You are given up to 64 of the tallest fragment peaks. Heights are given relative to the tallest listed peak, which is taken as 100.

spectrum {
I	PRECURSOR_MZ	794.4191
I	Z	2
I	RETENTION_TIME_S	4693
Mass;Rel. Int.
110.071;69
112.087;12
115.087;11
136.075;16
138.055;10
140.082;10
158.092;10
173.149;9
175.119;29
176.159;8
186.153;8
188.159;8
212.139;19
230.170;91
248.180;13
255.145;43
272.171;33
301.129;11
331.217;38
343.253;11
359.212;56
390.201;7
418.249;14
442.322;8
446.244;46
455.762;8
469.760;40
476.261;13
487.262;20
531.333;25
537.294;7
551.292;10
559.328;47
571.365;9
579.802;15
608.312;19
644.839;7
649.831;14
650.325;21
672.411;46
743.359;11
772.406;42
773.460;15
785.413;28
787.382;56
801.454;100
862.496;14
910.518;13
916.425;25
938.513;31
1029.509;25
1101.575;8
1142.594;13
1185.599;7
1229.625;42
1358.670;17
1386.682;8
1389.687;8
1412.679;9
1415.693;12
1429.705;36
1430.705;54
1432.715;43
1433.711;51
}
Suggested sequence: (+229.16)-ESLLEHYGGTPR
Confidence in the match: 99%
Elemental formula: C67[13C]4H111N18[15N]O22; Mass error: -1.2 ppm; Explained intensity: 69%; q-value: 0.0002
Annotated peaks:
imm H 110.071
imm R-NH3 112.087
imm Y 136.075
y1-NH3 158.092
y1 175.119
tag ion 230.170
y2-NH3 255.145
y2 272.171
internal HY 301.129
a1 331.217
b1 359.212
a2 418.249
b2 446.244
b6 2+ 469.760
y5 487.262
a3 531.333
b7 2+ 551.292
b3 559.328
b8 2+ 579.802
b9 2+ 608.312
b10-H2O 2+ 649.831
y6 650.325
b4 672.411
a5 773.460
precursor-H2O 2+ 785.413
y7 787.382
b5 801.454
a6 910.518
y8 916.425
b6 938.513
y9 1029.509
b7 1101.575
y10 1142.594
y11 1229.625

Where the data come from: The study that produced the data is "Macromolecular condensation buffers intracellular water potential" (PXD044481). The sample material stems from Mus musculus. The digestion used trypsin. MS instrument: Q Exactive | fragmentation: HCD.